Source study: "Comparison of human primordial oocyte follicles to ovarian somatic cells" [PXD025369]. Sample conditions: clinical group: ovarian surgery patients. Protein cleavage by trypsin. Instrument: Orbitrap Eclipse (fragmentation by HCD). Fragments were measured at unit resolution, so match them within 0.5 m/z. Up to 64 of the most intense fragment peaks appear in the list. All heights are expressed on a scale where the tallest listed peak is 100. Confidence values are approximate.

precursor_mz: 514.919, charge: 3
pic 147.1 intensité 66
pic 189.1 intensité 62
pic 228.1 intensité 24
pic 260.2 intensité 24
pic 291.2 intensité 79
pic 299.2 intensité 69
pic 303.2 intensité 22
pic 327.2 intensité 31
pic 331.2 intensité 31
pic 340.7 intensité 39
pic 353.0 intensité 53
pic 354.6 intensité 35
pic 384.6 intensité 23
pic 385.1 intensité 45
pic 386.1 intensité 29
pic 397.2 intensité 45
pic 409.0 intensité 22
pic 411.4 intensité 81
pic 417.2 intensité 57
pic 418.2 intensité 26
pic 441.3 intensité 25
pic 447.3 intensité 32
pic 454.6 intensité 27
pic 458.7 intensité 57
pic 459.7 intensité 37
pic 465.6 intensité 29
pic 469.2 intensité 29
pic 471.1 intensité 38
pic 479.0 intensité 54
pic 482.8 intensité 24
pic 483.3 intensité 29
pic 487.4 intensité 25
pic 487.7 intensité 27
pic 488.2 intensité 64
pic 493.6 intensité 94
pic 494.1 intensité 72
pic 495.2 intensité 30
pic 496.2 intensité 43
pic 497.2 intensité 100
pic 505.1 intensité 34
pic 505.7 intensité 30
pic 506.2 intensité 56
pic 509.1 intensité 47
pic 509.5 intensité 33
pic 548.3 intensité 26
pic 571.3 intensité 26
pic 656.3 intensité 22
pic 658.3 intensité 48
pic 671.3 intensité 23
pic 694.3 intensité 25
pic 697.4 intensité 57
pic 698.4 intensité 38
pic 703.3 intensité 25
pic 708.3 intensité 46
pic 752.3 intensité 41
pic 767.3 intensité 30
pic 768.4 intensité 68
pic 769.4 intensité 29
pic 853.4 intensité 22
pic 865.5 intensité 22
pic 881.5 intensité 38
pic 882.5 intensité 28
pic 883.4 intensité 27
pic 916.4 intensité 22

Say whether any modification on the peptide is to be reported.
Yes; oxidation on M9.

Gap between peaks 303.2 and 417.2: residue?
Between the peaks lies a gap of 114.0, matching asparagine (N), for which the residue mass is 114.0.

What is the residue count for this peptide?
Residues: 14.

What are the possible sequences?
- HDREGLLSM[Oxidation]ANAGR [0.99]

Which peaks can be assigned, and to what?
303.2	y3
417.2	y4
488.2	y5
703.3	y13^2+
708.3	b6
354.6	b6^2+
411.4	b7^2+
454.6	b8^2+
656.3	b12^2+
509.1	p-H2O^3+

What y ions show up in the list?
y3, y4, y5 and y13.

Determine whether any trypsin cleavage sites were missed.
1: after R3.

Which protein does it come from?
Peptidyl-prolyl cis-trans isomerase D (PPID, Q08752), residues 112 to 125.

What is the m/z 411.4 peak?
mz=411.4; ion=b7^2+; description=the first 7 residues (HDREGLL), charge 2+